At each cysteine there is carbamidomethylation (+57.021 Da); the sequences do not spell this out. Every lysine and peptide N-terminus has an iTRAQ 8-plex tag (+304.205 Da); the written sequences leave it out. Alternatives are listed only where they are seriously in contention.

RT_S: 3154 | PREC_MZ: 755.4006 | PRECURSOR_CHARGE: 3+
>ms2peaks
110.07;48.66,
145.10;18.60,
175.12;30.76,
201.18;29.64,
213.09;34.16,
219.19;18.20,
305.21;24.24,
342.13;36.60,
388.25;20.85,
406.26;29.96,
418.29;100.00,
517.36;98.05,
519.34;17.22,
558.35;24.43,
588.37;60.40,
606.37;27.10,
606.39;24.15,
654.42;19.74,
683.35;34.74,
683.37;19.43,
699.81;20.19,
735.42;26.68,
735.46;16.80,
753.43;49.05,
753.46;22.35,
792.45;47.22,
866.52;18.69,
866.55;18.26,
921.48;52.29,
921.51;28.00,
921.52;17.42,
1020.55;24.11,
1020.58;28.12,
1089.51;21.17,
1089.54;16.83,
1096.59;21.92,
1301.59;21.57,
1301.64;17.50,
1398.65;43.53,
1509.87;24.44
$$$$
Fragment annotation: 175.12 y1; 683.35 y5; 1089.51 y9; 1301.59 y11; 1398.65 y12; 699.81 y12++; 406.26 b1; 519.34 b2; 606.37 b3; 753.43 b4; 866.52 b5; 588.37 b3-H2O; 735.42 b4-H2O; 305.21 cleaved tag
Possible sequences: {"TISFIPPDGSFDLMTYR": "90%"}
Modified residues: only the fixed ones
Elemental formula: C97[13C]7H158N23[15N]O30S
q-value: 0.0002
Measured neutral mass: 2263.180 Da
Order taken from the database: P7-D8, G9-D12, L13-Y16

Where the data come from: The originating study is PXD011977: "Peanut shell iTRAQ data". The sample analysed here came from Arachis hypogaea. Conditions of this sample: run type: fraction series; material: shell; extract: high-pH reversed-phase peptide fraction; itraq channels: mixed treatment conditions. Digestion enzyme: trypsin. Acquisition was done on TripleTOF 5600.